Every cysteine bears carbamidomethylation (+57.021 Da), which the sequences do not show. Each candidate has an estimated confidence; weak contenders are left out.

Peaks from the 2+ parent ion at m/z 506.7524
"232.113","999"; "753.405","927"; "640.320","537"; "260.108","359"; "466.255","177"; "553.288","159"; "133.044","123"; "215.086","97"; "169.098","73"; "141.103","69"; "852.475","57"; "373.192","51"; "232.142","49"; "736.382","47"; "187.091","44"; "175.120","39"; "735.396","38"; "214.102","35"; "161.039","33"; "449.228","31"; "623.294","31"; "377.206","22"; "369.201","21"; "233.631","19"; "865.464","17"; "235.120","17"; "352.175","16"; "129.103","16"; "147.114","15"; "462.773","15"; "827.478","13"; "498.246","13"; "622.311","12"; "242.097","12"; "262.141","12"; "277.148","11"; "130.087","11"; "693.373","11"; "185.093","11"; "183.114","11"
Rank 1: CVLSSPHGR [0.99]
Theoretical neutral mass: 1011.4920 Da | Precursor mass error: -1.7 ppm | Cleavages seen: 8 of 8 | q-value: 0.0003 | Specificity: one end was not made by the enzyme | Order not fixed by the main ion series: none
Interpreted peaks: a1 (133.044); y1 (175.120); int(SP) (185.093); a2 (232.113); y2 (232.142); y4++ (233.631); int(PH) (235.120); b2-H2O (242.097); b2 (260.108); y5++ (277.148); y3-NH3 (352.175); y3 (369.201); b3 (373.192); y7++ (377.206); y4-NH3 (449.228); y4 (466.255); precursor-NH3++ (498.246); y5 (553.288); y6-H2O (622.311); y6-NH3 (623.294); y6 (640.320); y7-H2O (735.396); y7-NH3 (736.382); y7 (753.405); y8 (852.475)

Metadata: Peptides were produced with trypsin as the protease. Measured on Orbitrap Exploris 480 (HCD).